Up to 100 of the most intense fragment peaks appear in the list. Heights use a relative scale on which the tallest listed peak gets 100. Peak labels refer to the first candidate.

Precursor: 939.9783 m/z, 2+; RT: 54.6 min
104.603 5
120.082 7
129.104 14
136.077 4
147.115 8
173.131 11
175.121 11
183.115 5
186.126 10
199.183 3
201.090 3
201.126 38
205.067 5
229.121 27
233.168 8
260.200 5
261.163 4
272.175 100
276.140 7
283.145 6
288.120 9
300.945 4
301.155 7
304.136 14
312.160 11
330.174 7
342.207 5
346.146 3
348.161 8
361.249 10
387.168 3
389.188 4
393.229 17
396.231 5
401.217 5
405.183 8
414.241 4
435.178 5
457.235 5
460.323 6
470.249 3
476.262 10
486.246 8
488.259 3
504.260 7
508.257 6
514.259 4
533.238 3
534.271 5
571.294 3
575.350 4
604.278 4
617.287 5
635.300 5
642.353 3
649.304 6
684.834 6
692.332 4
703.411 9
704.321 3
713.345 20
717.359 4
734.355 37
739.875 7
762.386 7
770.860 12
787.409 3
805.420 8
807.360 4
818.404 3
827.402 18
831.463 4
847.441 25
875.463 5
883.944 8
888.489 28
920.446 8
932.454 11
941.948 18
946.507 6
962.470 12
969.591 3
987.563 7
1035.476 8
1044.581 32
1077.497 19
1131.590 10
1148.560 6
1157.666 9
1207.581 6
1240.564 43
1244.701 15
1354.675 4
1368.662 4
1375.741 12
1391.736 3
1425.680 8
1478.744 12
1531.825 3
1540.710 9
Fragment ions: 175.121 (y1 +R), 272.175 (y2 +P), 534.271 (y4 +FD), 649.304 (y5 +D), 762.386 (y6 +I), 875.463 (y7 +I), 946.507 (y8 +A), 1131.590 (y10 +GQ), 1478.744 (y13 +PSY), 739.875 (y13(2+)), 201.126 (b2 +LS), 330.174 (b3 +E), 183.115 (b2-H2O), 312.160 (b3-H2O), 173.131 (a2), 288.120 (int(SEA)), 342.207 (int(IID)), 533.238 (int(PSYGQ)), 604.278 (int(PSYGQA)), 120.082 (immonium F), 136.077 (immonium Y)
Leading candidate: LSEAPSYGQAIIDFDPR (firm, 99%)
Modified residues: none; Calculated mass: 1877.9159 Da; Mass error: +13.9 ppm; Explained intensity: 28%; Backbone bonds with an ion: 11 of 16; Measured neutral mass: 1877.942 Da; Stretches of unproven order: L1-S2, P5-Y7, G8-Q9, F14-D15
Probable co-eluting peptide: SIM[Oxidation]GVMSLGVGQGADVTIK, 2+, precursor 939.99. Ions: 147.115 (y1), 260.200 (y2), 348.161 (b3), 361.249 (y3), 405.183 (b4), 575.350 (y5), 635.300 (b6), 703.411 (y7), 831.463 (y8), 888.489 (y9), 987.563 (y10), 1044.581 (y11), 1157.666 (y12), 1244.701 (y13), 1375.741 (y14), 1531.825 (y16)

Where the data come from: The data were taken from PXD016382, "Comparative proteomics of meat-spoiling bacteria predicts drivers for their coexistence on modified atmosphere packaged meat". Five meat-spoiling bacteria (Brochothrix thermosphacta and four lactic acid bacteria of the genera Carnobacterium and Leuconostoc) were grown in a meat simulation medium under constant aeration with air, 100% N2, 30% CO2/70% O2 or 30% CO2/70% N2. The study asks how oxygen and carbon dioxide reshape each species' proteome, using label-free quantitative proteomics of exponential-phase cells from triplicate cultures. Conditions of this sample: material: bacterial cells; medium: meat simulation medium; time: exponential growth phase. Digestion protease: trypsin. Instrument: Q Exactive HF-X; fragmentation: HCD.